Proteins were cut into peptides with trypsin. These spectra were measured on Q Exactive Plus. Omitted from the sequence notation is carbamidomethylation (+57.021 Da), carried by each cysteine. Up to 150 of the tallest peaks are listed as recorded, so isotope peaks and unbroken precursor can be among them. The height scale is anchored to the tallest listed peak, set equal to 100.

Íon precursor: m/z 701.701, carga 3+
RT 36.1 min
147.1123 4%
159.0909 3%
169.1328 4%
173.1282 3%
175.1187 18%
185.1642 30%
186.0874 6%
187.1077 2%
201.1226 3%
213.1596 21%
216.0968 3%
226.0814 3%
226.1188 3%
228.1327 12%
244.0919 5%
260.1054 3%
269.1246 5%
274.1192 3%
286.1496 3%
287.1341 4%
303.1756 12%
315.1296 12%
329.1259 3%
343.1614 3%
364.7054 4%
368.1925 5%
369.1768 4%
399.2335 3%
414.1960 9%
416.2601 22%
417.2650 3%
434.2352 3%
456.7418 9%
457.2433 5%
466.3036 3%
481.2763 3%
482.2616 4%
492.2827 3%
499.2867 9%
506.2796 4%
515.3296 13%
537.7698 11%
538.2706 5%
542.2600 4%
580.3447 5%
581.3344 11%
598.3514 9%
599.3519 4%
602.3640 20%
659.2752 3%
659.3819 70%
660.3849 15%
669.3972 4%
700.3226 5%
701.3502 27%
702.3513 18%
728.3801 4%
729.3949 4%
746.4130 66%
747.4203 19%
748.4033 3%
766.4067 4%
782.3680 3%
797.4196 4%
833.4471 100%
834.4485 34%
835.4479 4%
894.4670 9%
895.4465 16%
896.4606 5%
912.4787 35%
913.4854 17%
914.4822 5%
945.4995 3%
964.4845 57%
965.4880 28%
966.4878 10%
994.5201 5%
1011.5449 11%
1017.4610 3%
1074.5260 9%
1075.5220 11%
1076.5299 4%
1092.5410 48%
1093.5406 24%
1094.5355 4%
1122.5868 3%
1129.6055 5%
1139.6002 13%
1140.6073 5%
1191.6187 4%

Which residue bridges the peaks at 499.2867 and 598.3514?
They sit 99.0647 apart, and that matches valine (V) (residue mass 99.0684).

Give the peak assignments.
internal TV-CO	173.1282
y1	175.1187
a2	185.1642
internal AN	186.0874
internal SV	187.1077
internal TV	201.1226
b2	213.1596
internal NT	216.0968
internal NE-H2O	226.0814
internal VQ	228.1327
internal NE	244.0919
internal QM	260.1054
internal ANT-H2O	269.1246
y2-NH3	286.1496
internal ANT	287.1341
y2	303.1756
internal ANE	315.1296
internal NEV	343.1614
y7-H2O^2+	364.7054
y3-NH3	399.2335
internal VANE	414.1960
y3	416.2601
y3 iso1	417.2650
b5-H2O	481.2763
b5-NH3	482.2616
b5	499.2867
y4	515.3296
y10-H2O^2+	537.7698
y10-H2O^2+ iso1	538.2706
b6-H2O	580.3447
b6-NH3	581.3344
b6	598.3514
b6 iso1	599.3519
y5	602.3640
y6	659.3819
y6 iso1	660.3849
b7	669.3972
y7-NH3	729.3949
y7	746.4130
y7 iso1	747.4203
b8-NH3	766.4067
y8	833.4471
y8 iso1	834.4485
y8 iso2	835.4479
b9-H2O	894.4670
b9-NH3	895.4465
b9	912.4787
b9 iso1	913.4854
b9 iso2	914.4822
y9	964.4845
y9 iso1	965.4880
y9 iso2	966.4878
b10-NH3	994.5201
b10	1011.5449
y10-H2O	1074.5260
y10-NH3	1075.5220
y10-NH3 iso1	1076.5299
y10	1092.5410
y10 iso1	1093.5406
y10 iso2	1094.5355
b11-NH3	1122.5868
b11	1139.6002
b11 iso1	1140.6073
y11	1191.6187

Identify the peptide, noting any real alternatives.
- LVANTVANEVQMSSGSVIQR 0.99

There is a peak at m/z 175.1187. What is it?
The peak at m/z 175.1187 comes from y1, that is, the last residue (R), charge 1+.

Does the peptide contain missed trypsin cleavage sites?
The peptide contains none.